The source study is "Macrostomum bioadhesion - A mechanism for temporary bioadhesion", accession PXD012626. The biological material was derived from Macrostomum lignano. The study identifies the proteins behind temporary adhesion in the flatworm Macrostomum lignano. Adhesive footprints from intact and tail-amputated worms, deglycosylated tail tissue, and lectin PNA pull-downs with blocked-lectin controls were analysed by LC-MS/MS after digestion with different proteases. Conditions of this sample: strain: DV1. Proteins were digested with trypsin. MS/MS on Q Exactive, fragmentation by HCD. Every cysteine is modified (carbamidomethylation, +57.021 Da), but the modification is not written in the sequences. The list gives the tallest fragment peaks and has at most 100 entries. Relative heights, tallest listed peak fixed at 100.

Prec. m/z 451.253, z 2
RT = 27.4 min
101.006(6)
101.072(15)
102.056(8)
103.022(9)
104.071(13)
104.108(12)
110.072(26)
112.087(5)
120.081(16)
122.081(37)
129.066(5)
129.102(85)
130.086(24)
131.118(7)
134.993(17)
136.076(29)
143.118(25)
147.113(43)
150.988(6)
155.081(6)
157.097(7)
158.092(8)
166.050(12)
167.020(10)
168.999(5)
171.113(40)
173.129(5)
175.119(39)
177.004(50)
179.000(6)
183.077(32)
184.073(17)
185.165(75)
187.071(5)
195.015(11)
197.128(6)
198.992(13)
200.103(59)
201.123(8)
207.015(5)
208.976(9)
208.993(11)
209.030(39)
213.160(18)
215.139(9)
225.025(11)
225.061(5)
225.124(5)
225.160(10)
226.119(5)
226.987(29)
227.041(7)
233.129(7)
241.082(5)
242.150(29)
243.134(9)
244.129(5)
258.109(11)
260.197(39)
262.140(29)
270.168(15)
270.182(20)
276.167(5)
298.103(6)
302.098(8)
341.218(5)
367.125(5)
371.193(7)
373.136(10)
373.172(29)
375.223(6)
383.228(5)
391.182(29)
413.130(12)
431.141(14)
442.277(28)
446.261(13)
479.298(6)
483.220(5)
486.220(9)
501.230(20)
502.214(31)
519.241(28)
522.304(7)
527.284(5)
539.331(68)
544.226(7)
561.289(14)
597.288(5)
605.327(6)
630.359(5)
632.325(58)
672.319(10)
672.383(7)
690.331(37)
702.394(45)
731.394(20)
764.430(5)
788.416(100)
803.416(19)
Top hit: IGVLQEDK
Probability correct: 0.99
Modifications: none
Calculated mass: 900.4916 Da
Matched intensity: 35%
Cleavages seen: 7 of 7
Neutral mass: 900.491 Da
Fragment ions: 788.42: y7, 129.10: y1-H2O, 632.33: y5, 147.11: y1, 171.11: b2, 502.21: y4-NH3, 262.14: y2, 391.18: y3, 373.17: y3-H2O, 519.24: y4, 143.12: a2, 130.09: y1-NH3, 270.18: b3, 731.39: y6, 501.23: y4-H2O, 101.07: Imm-Q, 373.14: int QED, 486.22: int LQED, 102.06: Imm-E, 371.19: int LQE, 244.13: y2-H2O, 341.22: int VLQ